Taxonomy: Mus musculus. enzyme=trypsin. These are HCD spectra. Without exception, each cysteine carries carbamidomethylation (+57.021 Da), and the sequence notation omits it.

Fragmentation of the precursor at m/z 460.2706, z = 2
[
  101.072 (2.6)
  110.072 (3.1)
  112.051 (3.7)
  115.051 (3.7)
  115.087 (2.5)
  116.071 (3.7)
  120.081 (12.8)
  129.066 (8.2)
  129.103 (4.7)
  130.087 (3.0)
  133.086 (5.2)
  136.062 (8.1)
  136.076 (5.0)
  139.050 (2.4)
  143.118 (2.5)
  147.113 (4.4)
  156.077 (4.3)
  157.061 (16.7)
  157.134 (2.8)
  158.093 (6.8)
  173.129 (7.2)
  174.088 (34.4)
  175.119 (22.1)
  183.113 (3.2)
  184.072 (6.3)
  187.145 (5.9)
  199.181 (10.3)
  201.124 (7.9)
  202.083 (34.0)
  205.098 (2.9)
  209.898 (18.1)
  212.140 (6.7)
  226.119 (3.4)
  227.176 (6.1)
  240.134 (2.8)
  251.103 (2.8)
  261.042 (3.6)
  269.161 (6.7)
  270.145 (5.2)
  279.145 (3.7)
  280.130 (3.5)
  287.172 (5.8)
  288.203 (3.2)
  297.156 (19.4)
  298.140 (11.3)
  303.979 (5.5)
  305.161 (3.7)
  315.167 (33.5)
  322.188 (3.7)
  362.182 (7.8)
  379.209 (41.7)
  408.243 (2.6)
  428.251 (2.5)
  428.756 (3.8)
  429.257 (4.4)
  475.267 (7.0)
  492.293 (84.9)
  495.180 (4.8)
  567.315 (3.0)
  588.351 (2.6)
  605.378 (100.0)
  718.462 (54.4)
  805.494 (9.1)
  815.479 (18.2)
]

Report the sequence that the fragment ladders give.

The precursor m/z of 460.2706 at charge 2+ translates to a neutral mass of 918.527 Da.

y series | from C-terminus | start H2O + H+ (19.018):
y1 175.119: +156.101 = R
y2 322.188: +147.069 = F
y3 379.209: +57.021 = G
y4 492.293: +113.084 = L/I
y5 605.378: +113.085 = L/I
y6 718.462: +113.084 = L/I
y7 805.494: +87.032 = S
Mass difference, last y ion to MH+: 114.04 = N

The b ions, taken from the N-terminus, build up from a proton (1.007):
b2 202.083: +201.076 = possibly N + S
b3 315.167: +113.084 = L/I
b4 428.251: +113.084 = L/I

Peptide matched to the spectrum: NSLILGFR, computed mass 918.529 Da. The ladders do not distinguish L from I.

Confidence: 0.99
Ions assigned:
m/z 175.119: y1
m/z 322.188: y2
m/z 379.209: y3
m/z 492.293: y4
m/z 605.378: y5
m/z 718.462: y6
m/z 805.494: y7
m/z 202.083: b2
m/z 315.167: b3
m/z 428.251: b4
m/z 158.093: y1-NH3
m/z 305.161: y2-NH3
m/z 362.182: y3-NH3
m/z 475.267: y4-NH3
m/z 588.351: y5-NH3
m/z 184.072: b2-H2O
m/z 297.156: b3-H2O
m/z 298.140: b3-NH3
m/z 174.088: a2
m/z 287.172: a3
m/z 173.129: int SL-CO
m/z 183.113: int SL-H2O
m/z 199.181: int LI-CO
m/z 201.124: int SL
m/z 205.098: int GF
m/z 227.176: int LI
m/z 120.081: imm F